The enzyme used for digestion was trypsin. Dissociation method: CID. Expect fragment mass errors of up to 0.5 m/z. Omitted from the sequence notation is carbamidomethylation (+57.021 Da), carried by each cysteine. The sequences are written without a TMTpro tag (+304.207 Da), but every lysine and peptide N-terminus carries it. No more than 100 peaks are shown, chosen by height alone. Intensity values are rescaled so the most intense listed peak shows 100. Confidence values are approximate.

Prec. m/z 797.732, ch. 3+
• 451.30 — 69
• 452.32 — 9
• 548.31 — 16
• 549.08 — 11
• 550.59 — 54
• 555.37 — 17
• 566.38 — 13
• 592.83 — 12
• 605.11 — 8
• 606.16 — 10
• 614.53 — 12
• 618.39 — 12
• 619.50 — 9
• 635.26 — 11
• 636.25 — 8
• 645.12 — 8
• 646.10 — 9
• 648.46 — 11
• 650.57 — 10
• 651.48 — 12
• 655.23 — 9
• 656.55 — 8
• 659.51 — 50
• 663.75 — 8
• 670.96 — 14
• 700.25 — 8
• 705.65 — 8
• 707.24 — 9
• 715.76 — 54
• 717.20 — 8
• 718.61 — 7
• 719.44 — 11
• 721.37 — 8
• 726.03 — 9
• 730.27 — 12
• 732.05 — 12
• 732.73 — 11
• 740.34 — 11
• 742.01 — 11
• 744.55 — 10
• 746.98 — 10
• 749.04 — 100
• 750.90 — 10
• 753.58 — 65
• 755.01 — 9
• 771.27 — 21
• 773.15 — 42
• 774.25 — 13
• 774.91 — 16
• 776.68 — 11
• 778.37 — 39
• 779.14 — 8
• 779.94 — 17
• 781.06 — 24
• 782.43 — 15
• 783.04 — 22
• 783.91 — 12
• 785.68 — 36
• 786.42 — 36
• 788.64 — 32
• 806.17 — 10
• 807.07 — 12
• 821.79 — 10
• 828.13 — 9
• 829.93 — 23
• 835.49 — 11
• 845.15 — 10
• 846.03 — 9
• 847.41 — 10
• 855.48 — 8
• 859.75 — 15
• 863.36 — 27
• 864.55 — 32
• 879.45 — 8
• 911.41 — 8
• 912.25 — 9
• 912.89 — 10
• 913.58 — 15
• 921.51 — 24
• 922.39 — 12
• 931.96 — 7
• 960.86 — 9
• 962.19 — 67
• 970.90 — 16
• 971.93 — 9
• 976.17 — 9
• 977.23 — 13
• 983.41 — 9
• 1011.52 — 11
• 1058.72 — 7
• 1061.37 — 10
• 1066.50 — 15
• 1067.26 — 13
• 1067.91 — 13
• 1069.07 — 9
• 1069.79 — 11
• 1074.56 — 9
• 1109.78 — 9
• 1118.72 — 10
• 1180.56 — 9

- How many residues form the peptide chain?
  Its length is 15 residues.

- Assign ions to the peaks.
  y1 (451.30), y2 (566.38), y4 (847.41), y6 (1074.56), y8²⁺ (663.75), y10²⁺ (771.27), y11²⁺ (821.79), b3 (618.39), b7 (1066.50), b8 (1180.56), b9²⁺ (659.51), b10²⁺ (715.76), b11²⁺ (773.15), b12²⁺ (829.93), b13²⁺ (913.58), b14²⁺ (970.90), y3-H3PO4 (635.26), y5-H3PO4 (863.36), b13-H3PO4²⁺ (864.55), y1 iso1 (452.32)

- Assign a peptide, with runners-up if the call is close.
  LSIMTSENHLNNS[Phospho]DK
Confidence: very high

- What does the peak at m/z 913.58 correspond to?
  The peak at m/z 913.58 is assigned to b13²⁺, which represents the first 13 residues (LSIMTSENHLNNS), charge 2+.